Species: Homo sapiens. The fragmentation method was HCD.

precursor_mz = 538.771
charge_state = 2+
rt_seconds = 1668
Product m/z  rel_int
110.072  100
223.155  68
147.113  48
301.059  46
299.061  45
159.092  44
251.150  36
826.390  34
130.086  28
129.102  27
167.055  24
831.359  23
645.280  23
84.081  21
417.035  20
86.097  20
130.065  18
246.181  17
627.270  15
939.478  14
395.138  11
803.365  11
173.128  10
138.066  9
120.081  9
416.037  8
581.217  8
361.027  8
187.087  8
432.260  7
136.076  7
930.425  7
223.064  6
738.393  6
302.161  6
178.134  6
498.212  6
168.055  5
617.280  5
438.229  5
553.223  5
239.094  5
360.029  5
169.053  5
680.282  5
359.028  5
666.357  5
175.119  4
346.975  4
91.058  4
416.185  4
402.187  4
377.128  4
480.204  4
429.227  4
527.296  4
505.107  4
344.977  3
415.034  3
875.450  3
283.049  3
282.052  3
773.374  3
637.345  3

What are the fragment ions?
H immonium = 110.072; a2 = 223.155; y1 = 147.113; W immonium = 159.092; b2 = 251.150; y6 = 826.390; y1-NH3 = 130.086; y1-H2O = 129.102; b6 = 831.359; b5 = 645.280; K-NH3 immonium = 84.081; L/I immonium = 86.097; y2 = 246.181; b5-H2O = 627.270; y7 = 939.478; int C(+57.02)SF = 395.138; a6 = 803.365; F immonium = 120.081; int C(+57.02)SFW = 581.217; y3 = 432.260; b7 = 930.425; b4 = 498.212; y5 = 666.357; b6 2+ = 416.185; int C(+57.02)SF-H2O = 377.128; b4-H2O = 480.204

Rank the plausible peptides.
HIC(+57.02)SFWVK (99%)

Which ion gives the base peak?
The ion at m/z 110.072 is H immonium, corresponding to the immonium ion of histidine.

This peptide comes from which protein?
Pre-mRNA-splicing factor RBM22 (RBM22, Q9NW64), residues 163 to 170.

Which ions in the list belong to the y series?
y1, y2, y3, y5, y6 and y7.